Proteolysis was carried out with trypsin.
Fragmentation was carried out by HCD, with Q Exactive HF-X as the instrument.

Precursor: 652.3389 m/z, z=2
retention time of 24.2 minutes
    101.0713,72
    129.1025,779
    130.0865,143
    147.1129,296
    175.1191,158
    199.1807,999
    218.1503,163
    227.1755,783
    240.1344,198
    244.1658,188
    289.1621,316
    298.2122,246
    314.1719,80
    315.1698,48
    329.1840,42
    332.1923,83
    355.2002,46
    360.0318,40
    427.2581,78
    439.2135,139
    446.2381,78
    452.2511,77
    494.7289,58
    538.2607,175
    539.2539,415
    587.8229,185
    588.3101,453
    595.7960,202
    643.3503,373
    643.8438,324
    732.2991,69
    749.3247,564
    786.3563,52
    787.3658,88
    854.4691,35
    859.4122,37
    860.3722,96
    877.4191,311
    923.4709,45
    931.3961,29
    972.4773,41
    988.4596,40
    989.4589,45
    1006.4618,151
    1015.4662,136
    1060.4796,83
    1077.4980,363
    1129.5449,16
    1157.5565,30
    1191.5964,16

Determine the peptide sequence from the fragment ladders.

The uncharged mass of the precursor at m/z 652.3389 (2+) is 1302.663 Da.

Beginning at water plus a proton (19.018), read the y ions from the C-terminus:
y1 147.1129: +128.0951 = K
y2 218.1503: +71.0374 = A
y3 332.1923: +114.0420 = N
y4 446.2381: +114.0458 = N
y(n) 749.3247: +303.0866 = a gap of unknown composition
y(n) 877.4191: +128.0944 = K
y(n) 1006.4618: +129.0427 = E
y(n) 1077.4980: +71.0362 = A
What is left from the last y ion to MH+: 226.17 = tentatively L/I + L/I

b ladder, starting at 1.007 for a proton, read from the N-terminus:
b2 227.1755: +226.1682 = tentatively L/I + L/I
b3 298.2122: +71.0367 = A
b4 427.2581: +129.0459 = E
b(n) 972.4773: +545.2192 = a gap of unknown composition
b(n) 1157.5565: +185.0792 = a gap (could be A + N, or G + Q, in either order)
Step from the final b ion to the whole peptide (MH+ - H2O): 128.10 = K

So far the sequence reads {226.1682}AEK{303.0866}NNAK, with masses in place of the unread parts.

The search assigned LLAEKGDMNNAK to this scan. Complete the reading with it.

226.1682 Da is LL, whose residues add up to 226.168.
303.0866 Da is GDM, whose residues add up to 303.089.
Whole peptide: calculated 1302.660 Da, measured 1302.663.

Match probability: 99%
Fragment annotation: 129.1025 (y1-H2O), 130.0865 (y1-NH3), 147.1129 (y1), 199.1807 (a2), 218.1503 (y2), 227.1755 (b2), 298.2122 (b3), 314.1719 (int. LAE), 315.1698 (y3-NH3), 329.1840 (int. AEK), 332.1923 (y3), 355.2002 (b7-H2O++), 427.2581 (b4), 439.2135 (y8++), 446.2381 (y4), 494.7289 (y9-H2O++), 539.2539 (y10++), 595.7960 (y11++), 732.2991 (y7-NH3), 749.3247 (y7), 859.4122 (y8-H2O), 877.4191 (y8), 972.4773 (b9), 988.4596 (y9-H2O), 989.4589 (y9-H2O M+1), 1006.4618 (y9), 1060.4796 (y10-NH3), 1077.4980 (y10), 1157.5565 (b11)